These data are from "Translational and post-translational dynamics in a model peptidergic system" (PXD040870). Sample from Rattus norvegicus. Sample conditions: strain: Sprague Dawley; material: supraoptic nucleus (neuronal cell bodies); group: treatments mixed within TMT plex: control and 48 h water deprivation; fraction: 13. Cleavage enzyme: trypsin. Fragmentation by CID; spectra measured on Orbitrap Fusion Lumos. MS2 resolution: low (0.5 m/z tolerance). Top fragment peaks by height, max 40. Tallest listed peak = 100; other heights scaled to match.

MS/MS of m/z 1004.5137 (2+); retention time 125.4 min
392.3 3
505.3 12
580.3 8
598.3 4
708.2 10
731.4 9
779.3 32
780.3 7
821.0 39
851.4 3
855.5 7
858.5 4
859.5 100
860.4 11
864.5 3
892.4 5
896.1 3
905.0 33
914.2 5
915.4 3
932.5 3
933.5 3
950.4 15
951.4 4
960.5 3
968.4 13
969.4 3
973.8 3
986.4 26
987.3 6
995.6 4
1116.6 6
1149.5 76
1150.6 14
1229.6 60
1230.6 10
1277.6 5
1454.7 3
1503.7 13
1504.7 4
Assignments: y6 (779.3) | y7 (892.4) | y9 (1149.5) | y11 (1277.6) | y13 (1503.7) | b1 (392.3) | b2 (505.3) | b4 (731.4) | b6 (859.5) | b8 (1116.6) | b9 (1229.6) | b11 (1454.7) | prec-H2O^2 (995.6) | y6+i (780.3) | b6+i (860.4) | y9+i (1150.6) | b9+i (1230.6) | y13+i (1504.7)
Sequence: [TMTpro]-SLPEGAPC[Carbamidomethyl]LPQWSVY (0.99)
Theoretical neutral mass: 2007.0096 Da | Precursor mass error: +1.6 ppm | Matched intensity: 65% | Cleavages seen: 7 of 14 | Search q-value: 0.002 | Termini: one end was not made by the enzyme